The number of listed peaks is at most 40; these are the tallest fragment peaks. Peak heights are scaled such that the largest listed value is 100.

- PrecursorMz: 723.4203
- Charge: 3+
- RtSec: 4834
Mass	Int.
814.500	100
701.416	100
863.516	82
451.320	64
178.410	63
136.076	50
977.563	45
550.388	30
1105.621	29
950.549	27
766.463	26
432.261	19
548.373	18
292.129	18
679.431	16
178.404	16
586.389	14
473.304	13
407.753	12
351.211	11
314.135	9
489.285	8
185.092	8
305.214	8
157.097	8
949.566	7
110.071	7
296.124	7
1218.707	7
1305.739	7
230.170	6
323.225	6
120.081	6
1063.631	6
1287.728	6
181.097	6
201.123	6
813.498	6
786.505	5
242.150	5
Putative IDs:
1. [+304.2071]-PALDLYQLSPSEVK[+304.2071], probability 0.99
Mods: a TMTpro tag on the N-terminus and a TMTpro tag on K14
Elemental formula: C87[13C]14H164N18[15N]4O29
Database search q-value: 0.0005
Species: Homo sapiens
Observed mass: 2167.239 Da
Fragment annotation:
| m/z | ion |
|---|---|
| 451.320 | y1 |
| 550.388 | y2 |
| 679.431 | y3 |
| 766.463 | y4 |
| 863.516 | y5 |
| 432.261 | y5++ |
| 950.549 | y6 |
| 1063.631 | y7 |
| 473.304 | b2 |
| 586.389 | b3 |
| 701.416 | b4 |
| 814.500 | b5 |
| 977.563 | b6 |
| 1105.621 | b7 |
| 1218.707 | b8 |
| 1305.739 | b9 |
| 1287.728 | b9-H2O |
| 786.505 | a5 |
| 949.566 | a6 |
| 157.097 | internal-SP-CO |
| 185.092 | internal-SP |
| 201.123 | internal-LS |
| 242.150 | internal-QL |
| 292.129 | internal-YQ |
| 296.124 | internal-PSE-H2O |
| 314.135 | internal-PSE |
| 136.076 | immonium Y |
| 305.214 | cleaved tag |

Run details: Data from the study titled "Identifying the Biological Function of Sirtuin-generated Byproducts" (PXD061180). Organism(s): Homo sapiens. Conditions of this sample: strain: HCT116; material: cell lysate; extract: soluble fraction after 48-58 °C heat gradient; multiplexed treatments: water control, O-acetyl-ADP-ribose, ADP-ribose, nicotinamide, NAD, AMP (1 mM each). The digestion used trypsin. Fragment spectra were generated by HCD and measured on Orbitrap Fusion Lumos.